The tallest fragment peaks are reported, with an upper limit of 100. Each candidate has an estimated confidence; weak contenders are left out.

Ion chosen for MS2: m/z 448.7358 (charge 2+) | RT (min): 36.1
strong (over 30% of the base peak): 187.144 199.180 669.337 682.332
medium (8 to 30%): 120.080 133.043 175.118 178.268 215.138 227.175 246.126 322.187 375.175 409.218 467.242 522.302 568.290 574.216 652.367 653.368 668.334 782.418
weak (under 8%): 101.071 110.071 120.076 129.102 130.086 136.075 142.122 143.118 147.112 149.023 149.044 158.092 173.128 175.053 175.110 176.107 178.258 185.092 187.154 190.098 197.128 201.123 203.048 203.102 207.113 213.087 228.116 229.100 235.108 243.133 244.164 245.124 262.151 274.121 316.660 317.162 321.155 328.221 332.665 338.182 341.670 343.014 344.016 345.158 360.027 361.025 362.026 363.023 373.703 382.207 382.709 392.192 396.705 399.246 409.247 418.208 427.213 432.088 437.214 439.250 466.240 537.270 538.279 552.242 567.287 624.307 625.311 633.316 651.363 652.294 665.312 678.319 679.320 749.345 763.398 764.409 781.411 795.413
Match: TIC[Carbamidomethyl]IAYR, 98%
Modifications: carbamidomethylation on C3 | Formula: C39H65N11O11S | Theoretical neutral mass: 895.4586 Da | Error: -1.7 ppm | Matched intensity: 39% | Cleavages seen: 6 of 6 | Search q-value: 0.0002
Ion assignments: Imm-C(cam) 133.043, Imm-Y 136.075, y1-NH3 158.092, y1 175.118, a2 187.144, b2-H2O 197.128, b2 215.138, y2-NH3 321.155, y2 338.182, y5++ 341.670, int. C[Carbamidomethyl]IA 345.158, y3-NH3 392.192, y3 409.218, y4 522.302, y5-NH3 665.312, y5 682.332, y6 795.413

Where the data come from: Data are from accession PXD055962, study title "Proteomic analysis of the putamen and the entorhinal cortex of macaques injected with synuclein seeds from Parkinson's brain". Sample details: organism: Papio (baboon). The protease here was trypsin. The instrument in this experiment was Orbitrap Fusion Lumos; ions were fragmented by HCD.